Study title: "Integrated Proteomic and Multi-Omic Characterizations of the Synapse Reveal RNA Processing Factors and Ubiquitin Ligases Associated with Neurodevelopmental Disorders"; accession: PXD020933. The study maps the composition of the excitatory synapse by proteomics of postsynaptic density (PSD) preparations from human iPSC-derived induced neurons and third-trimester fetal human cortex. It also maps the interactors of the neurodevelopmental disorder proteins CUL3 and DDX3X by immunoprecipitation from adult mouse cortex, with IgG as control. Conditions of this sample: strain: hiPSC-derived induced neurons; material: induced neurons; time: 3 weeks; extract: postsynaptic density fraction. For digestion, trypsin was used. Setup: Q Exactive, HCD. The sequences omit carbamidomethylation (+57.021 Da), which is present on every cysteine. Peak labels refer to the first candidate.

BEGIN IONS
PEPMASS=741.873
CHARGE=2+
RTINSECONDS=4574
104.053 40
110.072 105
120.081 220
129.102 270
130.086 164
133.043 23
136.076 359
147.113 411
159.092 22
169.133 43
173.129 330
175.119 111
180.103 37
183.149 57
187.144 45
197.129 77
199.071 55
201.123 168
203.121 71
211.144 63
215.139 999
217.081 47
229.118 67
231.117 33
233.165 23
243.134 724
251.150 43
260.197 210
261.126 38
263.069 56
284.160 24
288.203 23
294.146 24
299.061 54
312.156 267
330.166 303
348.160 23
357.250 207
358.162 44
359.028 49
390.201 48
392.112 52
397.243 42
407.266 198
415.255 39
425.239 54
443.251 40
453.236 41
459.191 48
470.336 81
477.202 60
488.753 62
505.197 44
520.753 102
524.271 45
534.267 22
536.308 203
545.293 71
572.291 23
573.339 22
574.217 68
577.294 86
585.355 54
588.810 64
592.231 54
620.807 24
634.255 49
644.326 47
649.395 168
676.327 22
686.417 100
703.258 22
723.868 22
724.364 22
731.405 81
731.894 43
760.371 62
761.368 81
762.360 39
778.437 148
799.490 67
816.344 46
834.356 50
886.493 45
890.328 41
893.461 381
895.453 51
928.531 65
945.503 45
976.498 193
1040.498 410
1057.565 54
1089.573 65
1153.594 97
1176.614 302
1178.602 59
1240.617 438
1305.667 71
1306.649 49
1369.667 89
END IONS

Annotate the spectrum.
104.053 -> imm. M, 120.081 -> imm. F, 129.102 -> y1-H2O, 130.086 -> y1-NH3, 147.113 -> y1, 173.129 -> internal SL-CO, 199.071 -> internal ES-H2O, 201.123 -> internal SL, 215.139 -> a2, 217.081 -> internal ES, 243.134 -> b2, 260.197 -> y2, 261.126 -> internal LM[+15.9949], 263.069 -> internal M[+15.9949]D, 312.156 -> b3-H2O, 330.166 -> b3, 348.160 -> internal SLM[+15.9949], 358.162 -> internal DEI, 390.201 -> internal IEF, 392.112 -> internal M[+15.9949]DE, 407.266 -> y3, 415.255 -> a4, 425.239 -> b4-H2O, 443.251 -> b4, 477.202 -> internal ESLM[+15.9949], 488.753 -> y8-CH4SO²⁺, 505.197 -> internal LM[+15.9949]DE, 520.753 -> y8²⁺, 536.308 -> y4, 545.293 -> y9-CH4SO²⁺, 577.294 -> y9²⁺, 588.810 -> y10-CH4SO²⁺, 620.807 -> y10²⁺, 649.395 -> y5, 676.327 -> y11-H2O²⁺, 778.437 -> y6, 816.344 -> b7-H2O, 834.356 -> b7, 893.461 -> y7, 976.498 -> y8-CH4SO, 1040.498 -> y8, 1176.614 -> y10-CH4SO, 1240.617 -> y10, 1305.667 -> y11-CH4SO, 1369.667 -> y11

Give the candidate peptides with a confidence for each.
IESLM[+15.9949]DEIEFLK
Confidence: 99%

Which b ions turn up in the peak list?
b2, b3, b4 and b7.

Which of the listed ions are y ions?
y1, y2, y3, y4, y5, y6, y7, y8, y9, y10 and y11.

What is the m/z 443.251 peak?
It is b4 at m/z 443.251: the first 4 residues (IESL), charge 1+.

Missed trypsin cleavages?
No missed sites.